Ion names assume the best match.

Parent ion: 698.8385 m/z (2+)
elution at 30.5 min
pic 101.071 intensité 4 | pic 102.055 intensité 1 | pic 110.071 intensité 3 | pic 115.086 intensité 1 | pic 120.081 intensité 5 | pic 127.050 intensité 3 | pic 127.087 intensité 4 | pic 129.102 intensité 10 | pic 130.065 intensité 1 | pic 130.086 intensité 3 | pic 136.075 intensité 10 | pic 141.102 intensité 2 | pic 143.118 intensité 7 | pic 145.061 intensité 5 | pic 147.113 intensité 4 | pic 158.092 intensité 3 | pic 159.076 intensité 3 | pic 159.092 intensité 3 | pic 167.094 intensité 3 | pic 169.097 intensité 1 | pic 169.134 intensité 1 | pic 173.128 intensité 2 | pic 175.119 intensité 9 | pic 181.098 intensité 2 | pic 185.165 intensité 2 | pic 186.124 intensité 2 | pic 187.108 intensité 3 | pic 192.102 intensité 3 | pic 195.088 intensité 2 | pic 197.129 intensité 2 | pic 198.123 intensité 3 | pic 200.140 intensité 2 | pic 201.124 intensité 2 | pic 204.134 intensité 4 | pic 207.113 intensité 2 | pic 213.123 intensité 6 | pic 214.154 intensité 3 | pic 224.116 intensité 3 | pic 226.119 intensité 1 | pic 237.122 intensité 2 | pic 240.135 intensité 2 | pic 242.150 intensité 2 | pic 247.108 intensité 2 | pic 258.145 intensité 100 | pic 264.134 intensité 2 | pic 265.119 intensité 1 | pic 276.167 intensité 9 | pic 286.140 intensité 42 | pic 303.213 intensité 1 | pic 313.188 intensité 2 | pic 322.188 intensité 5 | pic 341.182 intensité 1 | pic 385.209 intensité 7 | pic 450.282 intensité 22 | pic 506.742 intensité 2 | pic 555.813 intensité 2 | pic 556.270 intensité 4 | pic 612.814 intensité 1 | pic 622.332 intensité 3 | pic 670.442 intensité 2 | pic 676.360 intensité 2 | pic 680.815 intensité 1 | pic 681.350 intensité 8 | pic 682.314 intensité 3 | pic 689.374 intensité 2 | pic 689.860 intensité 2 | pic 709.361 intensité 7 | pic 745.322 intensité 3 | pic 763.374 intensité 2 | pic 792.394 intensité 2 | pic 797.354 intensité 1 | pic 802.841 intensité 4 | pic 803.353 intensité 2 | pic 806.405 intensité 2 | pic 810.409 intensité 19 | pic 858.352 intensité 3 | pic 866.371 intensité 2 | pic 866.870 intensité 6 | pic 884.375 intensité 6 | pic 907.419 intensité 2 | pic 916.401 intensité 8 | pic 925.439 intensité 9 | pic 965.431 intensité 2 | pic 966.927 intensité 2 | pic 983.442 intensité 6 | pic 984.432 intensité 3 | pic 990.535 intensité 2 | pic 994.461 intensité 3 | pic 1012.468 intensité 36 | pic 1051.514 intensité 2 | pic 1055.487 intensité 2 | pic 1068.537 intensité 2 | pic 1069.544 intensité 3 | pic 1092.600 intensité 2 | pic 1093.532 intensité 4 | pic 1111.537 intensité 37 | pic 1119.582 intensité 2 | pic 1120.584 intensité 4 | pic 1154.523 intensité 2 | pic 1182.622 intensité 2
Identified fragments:
120.081 immonium F
129.102 y1-H2O
130.086 y1-NH3
145.061 a1
147.113 y1
169.097 internal VS-H2O
187.108 internal VS
258.145 a2
286.140 b2
303.213 y2
385.209 b3
450.282 y3
506.742 y9(2+)
556.270 y10(2+)
612.814 y11(2+)
622.332 y5
709.361 y6
792.394 y7-H2O
810.409 y7
907.419 y8-H2O
925.439 y8
994.461 y9-H2O
1012.468 y9
1093.532 y10-H2O
1111.537 y10
Match: D[Carbamidomethyl]IVSDTSGDFRK
Estimated confidence: 0.65
Competing matches: [Carbamidomethyl]-DIVSDTSGDFRK - 0.25

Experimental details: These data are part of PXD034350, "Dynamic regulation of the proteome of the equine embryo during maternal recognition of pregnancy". Sampled organism(s): Equus caballus. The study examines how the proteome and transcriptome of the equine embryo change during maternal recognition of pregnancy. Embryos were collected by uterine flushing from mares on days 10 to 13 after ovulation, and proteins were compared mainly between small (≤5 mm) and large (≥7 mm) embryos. Recorded for this sample: material: embryo (conceptus). The digest was prepared with trypsin. Recorded with HCD fragmentation (instrument: Q Exactive HF).